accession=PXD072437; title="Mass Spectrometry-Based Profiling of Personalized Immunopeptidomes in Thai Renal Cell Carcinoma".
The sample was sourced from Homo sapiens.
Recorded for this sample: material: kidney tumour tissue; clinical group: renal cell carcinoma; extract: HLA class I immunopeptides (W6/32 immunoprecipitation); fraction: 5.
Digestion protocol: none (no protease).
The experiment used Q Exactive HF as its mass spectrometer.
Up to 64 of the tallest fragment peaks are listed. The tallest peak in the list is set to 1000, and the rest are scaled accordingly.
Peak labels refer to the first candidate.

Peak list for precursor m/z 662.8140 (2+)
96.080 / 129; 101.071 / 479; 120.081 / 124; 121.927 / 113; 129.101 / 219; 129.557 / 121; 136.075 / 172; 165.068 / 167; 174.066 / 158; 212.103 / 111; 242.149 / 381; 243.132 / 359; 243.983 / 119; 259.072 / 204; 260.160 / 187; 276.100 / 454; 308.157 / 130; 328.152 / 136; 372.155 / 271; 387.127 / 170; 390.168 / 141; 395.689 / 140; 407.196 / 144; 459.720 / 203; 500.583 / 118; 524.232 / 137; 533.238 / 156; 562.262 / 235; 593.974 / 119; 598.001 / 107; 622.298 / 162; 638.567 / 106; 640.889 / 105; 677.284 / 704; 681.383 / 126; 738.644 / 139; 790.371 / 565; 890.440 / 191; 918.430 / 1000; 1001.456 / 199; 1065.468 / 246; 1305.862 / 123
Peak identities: 260.160 -> y(2) +QL, 407.196 -> y(3) +M[Oxidation], 562.262 -> b(4), 677.284 -> b(5) +D, 790.371 -> b(6) +L, 395.689 -> b(6)++, 918.430 -> b(7) +Q, 459.720 -> b(7)++, 1065.468 -> b(8) +M[Oxidation], 533.238 -> b(8)++, 242.149 -> y(2)-H2O, 243.132 -> y(2)-NH3, 390.168 -> y(3)-NH3, 524.232 -> b(8)-H2O++, 890.440 -> a(7), 276.100 -> int QM[Oxidation], 101.071 -> Q immonium, 120.081 -> F immonium
Candidate: REFEDLQM[Oxidation]QL
Estimated confidence: firm, 99%
Other contenders: none close
Formula: C56H89N15O20S
Precursor error: +0.4 ppm
Backbone bonds with an ion: 5 of 9
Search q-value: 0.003
Species: Homo sapiens